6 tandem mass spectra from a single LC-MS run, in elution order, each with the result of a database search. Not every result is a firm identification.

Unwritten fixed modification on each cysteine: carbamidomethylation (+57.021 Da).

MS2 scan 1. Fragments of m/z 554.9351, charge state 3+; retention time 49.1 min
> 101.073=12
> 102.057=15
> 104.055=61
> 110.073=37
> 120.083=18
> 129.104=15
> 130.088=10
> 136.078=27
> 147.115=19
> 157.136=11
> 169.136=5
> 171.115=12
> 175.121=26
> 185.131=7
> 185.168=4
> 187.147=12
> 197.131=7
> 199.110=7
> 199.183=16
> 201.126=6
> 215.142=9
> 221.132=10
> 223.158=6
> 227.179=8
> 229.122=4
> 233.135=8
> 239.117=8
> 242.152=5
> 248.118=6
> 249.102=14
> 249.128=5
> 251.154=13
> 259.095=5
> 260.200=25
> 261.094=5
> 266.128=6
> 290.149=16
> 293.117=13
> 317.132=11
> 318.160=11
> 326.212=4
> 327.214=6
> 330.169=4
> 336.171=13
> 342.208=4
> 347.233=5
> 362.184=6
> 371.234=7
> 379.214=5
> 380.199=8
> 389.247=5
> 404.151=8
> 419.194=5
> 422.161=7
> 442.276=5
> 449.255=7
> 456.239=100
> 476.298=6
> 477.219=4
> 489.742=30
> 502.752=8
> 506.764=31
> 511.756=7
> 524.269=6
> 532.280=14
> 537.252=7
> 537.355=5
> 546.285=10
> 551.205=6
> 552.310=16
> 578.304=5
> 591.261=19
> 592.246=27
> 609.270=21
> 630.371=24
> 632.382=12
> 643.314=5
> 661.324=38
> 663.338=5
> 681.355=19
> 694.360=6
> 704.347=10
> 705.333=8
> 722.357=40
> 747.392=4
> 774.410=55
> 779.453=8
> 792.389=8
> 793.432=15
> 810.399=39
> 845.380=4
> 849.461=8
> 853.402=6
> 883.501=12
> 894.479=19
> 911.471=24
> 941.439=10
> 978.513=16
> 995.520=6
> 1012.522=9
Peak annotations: 147.115 -> y1 +K | 260.200 -> y2 +I | 389.247 -> y3 +E | 552.310 -> y4 +Y | 681.355 -> y5 +E | 810.399 -> y6 +E | 941.439 -> y7 +M | 266.128 -> b2 +QH | 379.214 -> b3 +I | 609.270 -> b5 +DD | 722.357 -> b6 +L | 853.402 -> b7 +M | 129.104 -> y1-18 | 130.088 -> y1-17 | 371.234 -> y3-18 | 663.338 -> y5-18 | 792.389 -> y6-18 | 248.118 -> b2-18 | 249.102 -> b2-17 | 362.184 -> b3-17 | 477.219 -> b4-17 | 591.261 -> b5-18 | 592.246 -> b5-17 | 704.347 -> b6-18 | 705.333 -> b6-17 | 101.073 -> a1 | 694.360 -> a6 | 404.151 -> EEY-18 internal | 422.161 -> EEY internal | 551.205 -> EEYE internal | 102.057 -> E immonium | 104.055 -> M immonium | 110.073 -> H immonium | 136.078 -> Y immonium
Candidate sequences:
- QHIDDLMEEYEIK (99%)
Further peaks fit a co-eluting peptide: LTDFGVTLSR (2+, m/z 554.81): 175.121 -> y1 | 215.142 -> b2 | 330.169 -> b3 | 632.382 -> y6 | 779.453 -> y7 | 894.479 -> y8

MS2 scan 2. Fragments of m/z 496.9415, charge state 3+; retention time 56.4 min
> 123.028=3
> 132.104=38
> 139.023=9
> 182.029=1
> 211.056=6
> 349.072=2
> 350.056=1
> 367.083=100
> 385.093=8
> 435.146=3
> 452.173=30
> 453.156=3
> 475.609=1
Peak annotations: no assignments
Candidate sequences:
- M[Oxidation]GAEVFHSLAAVLK (60%)

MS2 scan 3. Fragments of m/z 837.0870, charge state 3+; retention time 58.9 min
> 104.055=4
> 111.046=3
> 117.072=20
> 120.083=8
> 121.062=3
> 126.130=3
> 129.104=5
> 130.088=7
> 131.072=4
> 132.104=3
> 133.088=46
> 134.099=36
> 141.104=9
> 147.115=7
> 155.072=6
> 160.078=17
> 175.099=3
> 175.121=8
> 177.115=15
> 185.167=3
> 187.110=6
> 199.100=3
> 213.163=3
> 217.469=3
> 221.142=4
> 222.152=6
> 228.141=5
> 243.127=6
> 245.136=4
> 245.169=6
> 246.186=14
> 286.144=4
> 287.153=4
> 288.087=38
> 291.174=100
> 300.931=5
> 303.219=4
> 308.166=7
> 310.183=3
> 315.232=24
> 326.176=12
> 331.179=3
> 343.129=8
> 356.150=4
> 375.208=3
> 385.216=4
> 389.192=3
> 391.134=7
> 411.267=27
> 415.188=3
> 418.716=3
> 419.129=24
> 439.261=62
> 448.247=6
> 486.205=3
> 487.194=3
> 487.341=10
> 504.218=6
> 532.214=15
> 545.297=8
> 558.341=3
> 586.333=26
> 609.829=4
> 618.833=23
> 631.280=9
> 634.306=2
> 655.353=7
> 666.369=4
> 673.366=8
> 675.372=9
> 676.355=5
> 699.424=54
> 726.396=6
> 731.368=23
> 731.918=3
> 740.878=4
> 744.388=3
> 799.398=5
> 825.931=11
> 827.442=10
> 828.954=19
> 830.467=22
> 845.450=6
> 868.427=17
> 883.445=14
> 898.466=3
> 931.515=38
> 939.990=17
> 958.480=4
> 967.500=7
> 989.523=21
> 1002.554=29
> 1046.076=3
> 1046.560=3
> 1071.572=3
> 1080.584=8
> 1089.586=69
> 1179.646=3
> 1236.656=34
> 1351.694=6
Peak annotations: 147.115 -> y1 +K | 246.186 -> y2 +V | 448.247 -> y4 +SD | 731.368 -> y7 +PAD | 868.427 -> y8 +H | 967.500 -> y9 +V | 1080.584 -> y10 +L | 1179.646 -> y11 +V | 1351.694 -> y13 +GD | 676.355 -> y13^2 | 740.878 -> y14^2 +E | 825.931 -> y16^2 +GL | 883.445 -> y17^2 +D | 939.990 -> y18^2 +I | 989.523 -> y19^2 +V | 288.087 -> b3 +DGD | 419.129 -> b4 +M | 532.214 -> b5 +I | 631.280 -> b6 +V | 129.104 -> y1-18 | 130.088 -> y1-17 | 391.134 -> a4 | 504.218 -> a5 | 286.144 -> IDG internal | 385.216 -> VIDG internal | 415.188 -> DGLE internal | 104.055 -> M immonium
Candidate sequences:
- DGDMIVIDGLEGDVLVHPADSDVK (99%)

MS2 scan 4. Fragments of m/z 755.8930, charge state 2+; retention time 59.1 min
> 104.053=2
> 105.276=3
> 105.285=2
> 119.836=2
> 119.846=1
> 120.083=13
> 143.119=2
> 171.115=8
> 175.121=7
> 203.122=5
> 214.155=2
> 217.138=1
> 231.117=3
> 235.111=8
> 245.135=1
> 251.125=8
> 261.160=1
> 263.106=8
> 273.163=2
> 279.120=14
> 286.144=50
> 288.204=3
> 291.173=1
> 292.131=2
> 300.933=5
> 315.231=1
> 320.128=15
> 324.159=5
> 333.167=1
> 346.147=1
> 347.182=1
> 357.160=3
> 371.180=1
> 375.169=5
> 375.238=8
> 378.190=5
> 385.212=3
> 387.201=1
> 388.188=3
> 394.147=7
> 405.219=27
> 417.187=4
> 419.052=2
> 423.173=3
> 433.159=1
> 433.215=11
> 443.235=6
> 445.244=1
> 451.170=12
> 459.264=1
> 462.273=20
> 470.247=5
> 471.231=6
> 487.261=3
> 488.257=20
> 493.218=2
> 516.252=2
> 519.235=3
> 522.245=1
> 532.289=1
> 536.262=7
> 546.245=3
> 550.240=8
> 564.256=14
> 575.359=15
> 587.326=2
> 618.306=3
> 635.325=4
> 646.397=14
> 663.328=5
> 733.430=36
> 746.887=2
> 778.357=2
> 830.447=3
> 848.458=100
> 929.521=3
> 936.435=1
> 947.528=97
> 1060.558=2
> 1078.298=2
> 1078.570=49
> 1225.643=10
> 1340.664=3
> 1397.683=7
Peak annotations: 175.121 -> y1 +R | 288.204 -> y2 +L | 375.238 -> y3 +S | 462.273 -> y4 +S | 575.359 -> y5 +L | 646.397 -> y6 +A | 733.430 -> y7 +S | 848.458 -> y8 +D | 947.528 -> y9 +V | 1078.570 -> y10 +M | 1225.643 -> y11 +F | 1340.664 -> y12 +D | 1397.683 -> y13 +G | 171.115 -> b2 +LG | 286.144 -> b3 +D | 433.215 -> b4 +F | 564.256 -> b5 +M | 663.328 -> b6 +V | 778.357 -> b7 +D | 445.244 -> y4-17 | 830.447 -> y8-18 | 929.521 -> y9-18 | 1060.558 -> y10-18 | 546.245 -> b5-18 | 143.119 -> a2 | 405.219 -> a4 | 536.262 -> a5 | 746.887 -> prec-18^2 | 203.122 -> MV-28 internal | 231.117 -> MV internal | 235.111 -> DF-28 internal | 251.125 -> FM-28 internal | 263.106 -> DF internal | 279.120 -> FM internal | 320.128 -> GDF internal | 346.147 -> MVD internal | 378.190 -> FMV internal | 394.147 -> DFM internal | 451.170 -> GDFM internal | 493.218 -> DFMV internal | 104.053 -> M immonium | 120.083 -> F immonium
Candidate sequences:
- LGDFMVDSALSSLR (99%)

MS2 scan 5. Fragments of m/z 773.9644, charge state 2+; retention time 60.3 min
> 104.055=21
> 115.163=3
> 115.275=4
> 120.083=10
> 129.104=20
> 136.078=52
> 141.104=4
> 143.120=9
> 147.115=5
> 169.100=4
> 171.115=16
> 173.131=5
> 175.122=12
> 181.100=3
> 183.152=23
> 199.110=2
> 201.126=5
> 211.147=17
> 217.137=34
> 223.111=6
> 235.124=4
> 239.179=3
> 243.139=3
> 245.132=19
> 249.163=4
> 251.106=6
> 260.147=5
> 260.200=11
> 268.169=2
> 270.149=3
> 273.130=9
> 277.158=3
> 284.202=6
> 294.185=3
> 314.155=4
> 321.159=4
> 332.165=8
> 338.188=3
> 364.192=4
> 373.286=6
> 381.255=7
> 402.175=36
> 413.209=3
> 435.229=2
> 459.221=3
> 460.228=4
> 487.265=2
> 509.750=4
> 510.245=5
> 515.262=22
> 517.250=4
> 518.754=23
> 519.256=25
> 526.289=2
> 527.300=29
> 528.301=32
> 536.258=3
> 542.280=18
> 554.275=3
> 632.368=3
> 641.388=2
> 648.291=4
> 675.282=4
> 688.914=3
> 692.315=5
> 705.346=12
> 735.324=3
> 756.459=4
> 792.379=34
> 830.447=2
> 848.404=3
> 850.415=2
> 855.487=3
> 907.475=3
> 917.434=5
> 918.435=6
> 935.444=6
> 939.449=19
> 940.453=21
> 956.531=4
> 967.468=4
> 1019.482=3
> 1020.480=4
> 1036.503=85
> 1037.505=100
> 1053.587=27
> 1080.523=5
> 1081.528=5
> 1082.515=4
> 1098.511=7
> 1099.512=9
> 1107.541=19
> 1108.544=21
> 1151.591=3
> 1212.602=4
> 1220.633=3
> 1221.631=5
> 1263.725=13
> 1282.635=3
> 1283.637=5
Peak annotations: 147.115 -> y1 +K | 294.185 -> y2 +F | 528.301 -> y4 +PH | 641.388 -> y5 +I | 855.487 -> y7 +DV | 956.531 -> y8 +T | 1053.587 -> y9 +P | 527.300 -> y9^2 | 1263.725 -> y11 +PL | 632.368 -> y11^2 | 688.914 -> y12^2 +L | 171.115 -> b2 +GI | 284.202 -> b3 +L | 381.255 -> b4 +P | 129.104 -> y1-18 | 277.158 -> y2-17 | 143.120 -> a2 | 120.083 -> F immonium
Candidate sequences:
- GILPLPTDVIPHFK (99%)
Further peaks fit a co-eluting peptide: MKEAGMSLSYLAPFSYGFYR (3+, m/z 773.38): 175.122 -> y1 | 260.147 -> b2 | 338.188 -> y2 | 460.228 -> b4 | 517.250 -> b5 | 542.280 -> y4 | 648.291 -> b6 | 705.346 -> y5 | 735.324 -> b7 | 792.379 -> y6 | 935.444 -> b9 | 939.449 -> y7 | 1036.503 -> y8 | 1098.511 -> b10 | 1107.541 -> y9 | 1220.633 -> y10 | 1282.635 -> b12

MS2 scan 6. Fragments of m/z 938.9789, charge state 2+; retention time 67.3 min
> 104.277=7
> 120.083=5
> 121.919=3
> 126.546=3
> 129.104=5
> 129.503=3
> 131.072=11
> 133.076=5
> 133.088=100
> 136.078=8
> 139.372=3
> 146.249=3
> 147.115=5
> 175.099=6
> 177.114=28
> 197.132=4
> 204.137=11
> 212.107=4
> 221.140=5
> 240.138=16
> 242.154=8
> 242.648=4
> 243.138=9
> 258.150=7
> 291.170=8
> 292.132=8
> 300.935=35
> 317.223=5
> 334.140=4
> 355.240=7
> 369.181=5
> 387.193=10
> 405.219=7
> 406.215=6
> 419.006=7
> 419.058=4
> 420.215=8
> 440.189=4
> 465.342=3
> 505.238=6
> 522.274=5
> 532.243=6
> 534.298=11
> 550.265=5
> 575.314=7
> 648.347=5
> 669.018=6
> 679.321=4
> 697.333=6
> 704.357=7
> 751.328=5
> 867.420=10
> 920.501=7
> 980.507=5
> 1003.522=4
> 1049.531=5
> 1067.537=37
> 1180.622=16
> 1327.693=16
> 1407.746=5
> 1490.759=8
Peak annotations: 147.115 -> y1 +K | 204.137 -> y2 +G | 317.223 -> y3 +I | 575.314 -> y5 +EE | 704.357 -> y6 +E | 867.420 -> y7 +Y | 980.507 -> y8 +L | 1067.537 -> y9 +S | 1180.622 -> y10 +I | 1327.693 -> y11 +F | 1490.759 -> y12 +Y | 258.150 -> b3 +GSL | 387.193 -> b4 +E | 550.265 -> b5 +Y | 697.333 -> b6 +F | 129.104 -> y1-18 | 1049.531 -> y9-18 | 240.138 -> b3-18 | 369.181 -> b4-18 | 532.243 -> b5-18 | 679.321 -> b6-18 | 440.189 -> EYF internal | 120.083 -> F immonium | 136.078 -> Y immonium
Candidate sequences:
- GSLEYFISLYEEEIGK (99%)

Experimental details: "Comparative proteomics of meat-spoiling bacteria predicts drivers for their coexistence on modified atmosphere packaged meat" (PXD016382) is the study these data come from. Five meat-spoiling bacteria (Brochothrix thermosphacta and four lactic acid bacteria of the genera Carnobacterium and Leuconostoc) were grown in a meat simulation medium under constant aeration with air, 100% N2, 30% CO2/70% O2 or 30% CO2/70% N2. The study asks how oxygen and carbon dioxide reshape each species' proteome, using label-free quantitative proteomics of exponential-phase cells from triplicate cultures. The sample was digested using trypsin. Setup: Q Exactive HF-X, HCD.